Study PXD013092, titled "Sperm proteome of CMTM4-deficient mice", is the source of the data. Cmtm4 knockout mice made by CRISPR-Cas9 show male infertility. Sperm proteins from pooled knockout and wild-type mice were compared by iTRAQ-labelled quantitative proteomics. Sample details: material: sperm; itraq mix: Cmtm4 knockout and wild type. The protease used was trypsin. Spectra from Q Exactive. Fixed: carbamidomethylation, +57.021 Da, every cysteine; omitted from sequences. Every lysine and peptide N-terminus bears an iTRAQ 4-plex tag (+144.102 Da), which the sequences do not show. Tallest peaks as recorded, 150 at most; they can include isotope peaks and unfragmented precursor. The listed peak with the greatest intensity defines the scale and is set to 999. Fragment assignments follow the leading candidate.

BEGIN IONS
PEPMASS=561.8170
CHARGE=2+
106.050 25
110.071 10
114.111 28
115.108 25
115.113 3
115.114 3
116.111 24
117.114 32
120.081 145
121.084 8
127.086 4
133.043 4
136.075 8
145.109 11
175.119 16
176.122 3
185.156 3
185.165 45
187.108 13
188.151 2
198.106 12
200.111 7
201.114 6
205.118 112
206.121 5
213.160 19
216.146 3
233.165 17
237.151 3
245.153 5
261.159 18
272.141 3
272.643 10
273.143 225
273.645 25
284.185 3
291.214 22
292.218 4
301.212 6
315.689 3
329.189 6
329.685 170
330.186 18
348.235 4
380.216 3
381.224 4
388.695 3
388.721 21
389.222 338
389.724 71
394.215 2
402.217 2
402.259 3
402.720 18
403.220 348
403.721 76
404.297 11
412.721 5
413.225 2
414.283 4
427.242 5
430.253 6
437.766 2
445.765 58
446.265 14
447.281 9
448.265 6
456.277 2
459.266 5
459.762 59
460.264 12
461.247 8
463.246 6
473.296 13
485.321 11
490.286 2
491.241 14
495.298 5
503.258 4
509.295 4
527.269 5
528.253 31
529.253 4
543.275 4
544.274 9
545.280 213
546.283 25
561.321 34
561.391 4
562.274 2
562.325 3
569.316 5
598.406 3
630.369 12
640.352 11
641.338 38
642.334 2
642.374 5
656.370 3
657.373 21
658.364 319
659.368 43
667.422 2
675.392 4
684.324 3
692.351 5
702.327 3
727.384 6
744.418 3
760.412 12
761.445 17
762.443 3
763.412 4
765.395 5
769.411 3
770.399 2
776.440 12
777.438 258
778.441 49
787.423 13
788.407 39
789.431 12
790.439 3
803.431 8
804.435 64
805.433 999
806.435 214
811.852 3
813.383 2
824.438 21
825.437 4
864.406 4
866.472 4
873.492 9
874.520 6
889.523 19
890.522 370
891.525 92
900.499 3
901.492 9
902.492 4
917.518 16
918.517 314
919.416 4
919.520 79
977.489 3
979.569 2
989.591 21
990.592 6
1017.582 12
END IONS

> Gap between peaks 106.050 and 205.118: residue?
The gap comes to 99.068. The residue that fits is valine (V), residue mass 99.068.

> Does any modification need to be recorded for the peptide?
No reportable modification.

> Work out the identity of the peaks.
106.050 y1, 205.118 y2, 301.212 b1, 430.253 b2, 545.280 b3, 658.364 b4, 329.685 b4^2, 805.433 b5, 403.220 b5^2, 918.517 b6, 459.762 b6^2, 1017.582 b7, 509.295 b7^2, 187.108 y2-H2O, 527.269 b3-H2O, 528.253 b3-NH3, 640.352 b4-H2O, 641.338 b4-NH3, 787.423 b5-H2O, 788.407 b5-NH3, 394.215 b5-H2O^2, 900.499 b6-H2O, 901.492 b6-NH3, 402.259 a2, 630.369 a4, 777.438 a5, 890.522 a6, 989.591 a7, 185.165 internal IV-CO, 213.160 internal IV, 233.165 internal LF-CO, 261.159 internal LF, 120.081 imm F, 145.109 tag ion, 114.111 reporter, 115.108 reporter, 115.113 reporter, 115.114 reporter, 116.111 reporter, 117.114 reporter, 121.084 imm F 13C, 206.121 y2 13C, 330.186 b4^2 13C, 403.721 b5^2 13C, 460.264 b6^2 13C, 529.253 b3-NH3 13C, 546.283 b3 13C, 659.368 b4 13C, 778.441 a5 13C, 806.435 b5 13C, 891.525 a6 13C, 902.492 b6-NH3 13C, 919.520 b6 13C, 990.592 a7 13C

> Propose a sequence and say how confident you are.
{"REDLFIVS": 0.98}

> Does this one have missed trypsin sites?
The count is 1, after R1.

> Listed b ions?
b1, b2, b3, b4, b5, b6 and b7.

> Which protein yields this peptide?
Aldo-keto reductase family 1 member B7 (Akr1b7, P21300), residues 70 to 77 (shared; other genes: 2).

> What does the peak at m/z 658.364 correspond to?
The m/z 658.364 peak is b4, meaning the first 4 residues (REDL), charge 1+.